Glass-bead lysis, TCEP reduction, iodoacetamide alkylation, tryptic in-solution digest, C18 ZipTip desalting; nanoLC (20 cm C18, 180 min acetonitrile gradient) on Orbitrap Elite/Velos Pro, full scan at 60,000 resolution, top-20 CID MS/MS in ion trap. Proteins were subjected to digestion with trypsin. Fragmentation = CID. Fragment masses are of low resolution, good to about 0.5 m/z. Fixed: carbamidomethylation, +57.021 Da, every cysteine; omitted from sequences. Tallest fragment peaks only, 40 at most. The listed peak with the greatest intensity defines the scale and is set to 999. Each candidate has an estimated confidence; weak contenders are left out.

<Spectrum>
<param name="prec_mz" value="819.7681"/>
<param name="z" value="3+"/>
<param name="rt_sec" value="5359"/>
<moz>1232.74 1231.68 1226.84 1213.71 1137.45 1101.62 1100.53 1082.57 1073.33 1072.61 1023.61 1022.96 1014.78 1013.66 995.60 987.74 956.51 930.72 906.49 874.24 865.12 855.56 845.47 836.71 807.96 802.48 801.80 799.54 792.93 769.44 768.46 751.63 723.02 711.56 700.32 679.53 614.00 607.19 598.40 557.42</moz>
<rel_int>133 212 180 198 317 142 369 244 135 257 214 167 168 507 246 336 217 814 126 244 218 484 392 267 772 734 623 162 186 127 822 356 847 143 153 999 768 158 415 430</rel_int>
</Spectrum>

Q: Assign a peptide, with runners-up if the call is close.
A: K[Label:13C(6)15N(2)]LAHEINADLIMSGTSGLNAVER[Label:13C(6)15N(4)], very strong

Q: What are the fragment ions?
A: 557.42 (b10^2); 598.40 (y5); 614.00 (b11^2); 679.53 (b12^2); 711.56 (y6); 723.02 (b13^2); 751.63 (b14^2); 768.46 (y7); 769.44 (y7+i); 792.93 (b15-18^2); 801.80 (b15^2); 836.71 (b16-18^2); 845.47 (b16^2); 855.56 (y8); 865.12 (b17-18^2); 874.24 (b17^2); 930.72 (b18^2); 956.51 (y9); 987.74 (b19^2); 995.60 (y10-18); 1013.66 (y10); 1014.78 (y10+i); 1022.96 (b20^2); 1072.61 (b21^2); 1082.57 (y11-18); 1100.53 (y11); 1101.62 (y11+i); 1137.45 (b22^2); 1226.84 (b11); 1231.68 (y12); 1232.74 (y12+i)

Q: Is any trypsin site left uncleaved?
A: None.